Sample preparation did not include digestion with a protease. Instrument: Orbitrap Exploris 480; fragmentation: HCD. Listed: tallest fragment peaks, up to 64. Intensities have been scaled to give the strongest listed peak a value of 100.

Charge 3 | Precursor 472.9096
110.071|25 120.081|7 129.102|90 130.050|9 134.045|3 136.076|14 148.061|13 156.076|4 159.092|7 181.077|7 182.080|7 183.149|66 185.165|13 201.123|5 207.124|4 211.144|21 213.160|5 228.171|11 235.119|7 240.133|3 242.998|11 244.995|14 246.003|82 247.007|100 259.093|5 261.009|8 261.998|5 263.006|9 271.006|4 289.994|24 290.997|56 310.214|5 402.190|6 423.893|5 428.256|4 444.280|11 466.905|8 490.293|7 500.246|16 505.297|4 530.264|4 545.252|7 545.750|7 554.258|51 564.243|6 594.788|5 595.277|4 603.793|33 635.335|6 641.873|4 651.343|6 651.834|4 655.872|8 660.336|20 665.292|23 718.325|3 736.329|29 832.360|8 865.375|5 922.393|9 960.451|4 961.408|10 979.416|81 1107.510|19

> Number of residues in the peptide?
13 residues in total.

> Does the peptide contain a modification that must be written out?
Negative.

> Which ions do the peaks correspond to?
mz,ion
130.050,y1-H2O
148.061,y1
183.149,a2
185.165,int IV-CO
211.144,b2
213.160,int IV
228.171,int VK
259.093,y2-H2O
310.214,b3
466.905,precursor-H2O^3+
505.297,b10^2+
545.252,y10-H2O^2+
545.750,y10-NH3^2+
554.258,y10^2+
564.243,y4
594.788,y11-H2O^2+
595.277,y11-NH3^2+
603.793,y11^2+
635.335,b12^2+
660.336,y12^2+
665.292,y5
718.325,y6-H2O
736.329,y6
865.375,y7
922.393,y8
961.408,y9-H2O
979.416,y9
1107.510,y10

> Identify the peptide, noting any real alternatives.
PIVKGGEATRMEE [99%]